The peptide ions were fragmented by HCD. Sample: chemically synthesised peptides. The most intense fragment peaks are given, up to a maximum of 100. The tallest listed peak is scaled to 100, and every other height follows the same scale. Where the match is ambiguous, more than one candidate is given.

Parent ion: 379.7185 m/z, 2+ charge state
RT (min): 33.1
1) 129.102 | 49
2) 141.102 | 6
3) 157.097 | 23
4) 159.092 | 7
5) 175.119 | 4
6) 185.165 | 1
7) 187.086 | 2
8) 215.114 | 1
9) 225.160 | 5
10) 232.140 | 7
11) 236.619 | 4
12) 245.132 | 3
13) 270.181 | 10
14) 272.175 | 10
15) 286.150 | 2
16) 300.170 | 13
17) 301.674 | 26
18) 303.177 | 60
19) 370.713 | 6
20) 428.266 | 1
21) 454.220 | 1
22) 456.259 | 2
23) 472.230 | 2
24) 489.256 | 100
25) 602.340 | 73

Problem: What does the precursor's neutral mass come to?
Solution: It is 757.422 Da, since (m/z − 1.00728) × 2 gives that value.

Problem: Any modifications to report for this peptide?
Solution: None.

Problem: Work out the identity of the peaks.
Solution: 489.256 -> y4, 602.340 -> y5, 303.177 -> y3, 129.102 -> a2, 301.674 -> y5^2, 157.097 -> b2, 300.170 -> internal LW, 270.181 -> b3, 272.175 -> internal LW-CO, 232.140 -> y2, 159.092 -> immonium W, 370.713 -> precursor-H2O^2, 175.119 -> y1, 236.619 -> y4-NH3^2, 245.132 -> y4^2, 286.150 -> y3-NH3, 472.230 -> y4-NH3, 456.259 -> b4, 215.114 -> y2-NH3, 428.266 -> a4

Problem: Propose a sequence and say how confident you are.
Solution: GVLWAGR
Confidence in the match: near certain
Not ruled out: -

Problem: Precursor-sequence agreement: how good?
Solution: -1.4 ppm, based on a calculated m/z of 379.7190.

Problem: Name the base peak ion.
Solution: Ion y4 is the peak at m/z 489.256: the last 4 residues (WAGR), charge 1+.